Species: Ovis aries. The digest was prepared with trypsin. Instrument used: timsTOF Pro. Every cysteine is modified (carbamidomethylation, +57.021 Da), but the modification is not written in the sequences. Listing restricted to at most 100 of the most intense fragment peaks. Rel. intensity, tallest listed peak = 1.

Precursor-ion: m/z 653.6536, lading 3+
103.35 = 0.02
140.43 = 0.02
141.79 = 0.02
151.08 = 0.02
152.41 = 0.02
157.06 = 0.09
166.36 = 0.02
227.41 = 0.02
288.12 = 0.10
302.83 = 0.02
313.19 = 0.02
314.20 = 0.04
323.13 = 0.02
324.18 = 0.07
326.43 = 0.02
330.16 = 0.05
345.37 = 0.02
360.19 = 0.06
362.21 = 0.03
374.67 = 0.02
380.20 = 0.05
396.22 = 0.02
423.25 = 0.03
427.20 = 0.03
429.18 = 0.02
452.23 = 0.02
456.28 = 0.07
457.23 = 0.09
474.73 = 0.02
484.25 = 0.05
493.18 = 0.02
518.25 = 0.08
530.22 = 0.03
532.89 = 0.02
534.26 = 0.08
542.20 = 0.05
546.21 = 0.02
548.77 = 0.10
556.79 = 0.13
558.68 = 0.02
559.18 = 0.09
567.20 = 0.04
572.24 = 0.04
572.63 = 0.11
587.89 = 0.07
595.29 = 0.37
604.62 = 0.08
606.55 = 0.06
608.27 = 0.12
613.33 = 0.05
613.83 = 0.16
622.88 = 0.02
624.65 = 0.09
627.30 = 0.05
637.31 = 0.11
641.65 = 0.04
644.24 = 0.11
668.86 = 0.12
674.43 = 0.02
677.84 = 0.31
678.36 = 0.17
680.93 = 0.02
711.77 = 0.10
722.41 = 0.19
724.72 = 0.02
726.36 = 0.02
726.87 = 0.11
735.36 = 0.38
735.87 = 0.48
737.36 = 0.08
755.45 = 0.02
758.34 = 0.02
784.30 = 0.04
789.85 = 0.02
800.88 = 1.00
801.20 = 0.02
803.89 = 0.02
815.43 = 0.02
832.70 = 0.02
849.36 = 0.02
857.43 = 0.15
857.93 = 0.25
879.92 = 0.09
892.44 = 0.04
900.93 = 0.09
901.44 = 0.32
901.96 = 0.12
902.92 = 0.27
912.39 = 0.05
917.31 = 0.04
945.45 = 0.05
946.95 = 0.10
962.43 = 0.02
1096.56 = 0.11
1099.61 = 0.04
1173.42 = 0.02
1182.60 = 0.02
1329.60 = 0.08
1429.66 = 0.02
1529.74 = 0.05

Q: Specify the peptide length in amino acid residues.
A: Its length is 16 residues.

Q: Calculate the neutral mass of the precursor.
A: 1957.939 Da; that is (m/z − 1.00728) times 3.

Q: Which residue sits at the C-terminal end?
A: Arginine, R.

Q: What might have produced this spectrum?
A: ASSIMDELFQDRFFPR
ID confidence: 99%

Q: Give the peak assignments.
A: y12^2+ = 800.88, y11^2+ = 735.36, y10^2+ = 677.84, y13^2+ isotope = 857.93, y5 = 722.41, y13^2+ = 857.43, y8^2+ = 556.79, y14^2+ = 900.93, y9^2+ = 613.33, y14-NH3^2+ = 892.44, y7-NH3^2+ = 474.73, y11-H2O^2+ = 726.36